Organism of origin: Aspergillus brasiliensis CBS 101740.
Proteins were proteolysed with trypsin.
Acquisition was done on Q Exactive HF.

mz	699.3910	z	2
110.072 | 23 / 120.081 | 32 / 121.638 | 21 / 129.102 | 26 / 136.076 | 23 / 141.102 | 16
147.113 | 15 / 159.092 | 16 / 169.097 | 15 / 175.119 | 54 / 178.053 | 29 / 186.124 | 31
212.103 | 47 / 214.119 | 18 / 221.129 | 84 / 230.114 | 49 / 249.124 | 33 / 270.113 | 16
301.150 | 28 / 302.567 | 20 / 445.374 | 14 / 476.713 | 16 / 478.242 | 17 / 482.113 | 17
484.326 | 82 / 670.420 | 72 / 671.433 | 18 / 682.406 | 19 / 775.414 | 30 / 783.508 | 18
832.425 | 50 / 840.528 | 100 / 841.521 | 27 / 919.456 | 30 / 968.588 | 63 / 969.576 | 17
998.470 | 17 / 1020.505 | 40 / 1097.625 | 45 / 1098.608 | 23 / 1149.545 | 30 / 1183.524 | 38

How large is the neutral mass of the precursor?
Subtract 1.00728 from the m/z and multiply the result by 2: 1396.767 Da.

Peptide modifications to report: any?
Modifications to report: none.

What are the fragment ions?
[(175.119, "y1 +R"), (484.326, "y4 +PIV"), (670.420, "y6 +SV"), (783.508, "y7 +L"), (840.528, "y8 +G"), (968.588, "y9 +Q"), (1097.625, "y10 +E"), (230.114, "b3 +ASA"), (301.150, "b4 +A"), (212.103, "b3-H2O")]

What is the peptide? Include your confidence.
ASAAEQGLSVPIVR, probability 99%

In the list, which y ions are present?
y1, y4, y6, y7, y8, y9 and y10.

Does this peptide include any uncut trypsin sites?
Zero missed sites.

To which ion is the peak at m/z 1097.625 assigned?
The signal at m/z 1097.625 is annotated y10: the last 10 residues (EQGLSVPIVR), charge 1+.

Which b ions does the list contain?
b3 and b4.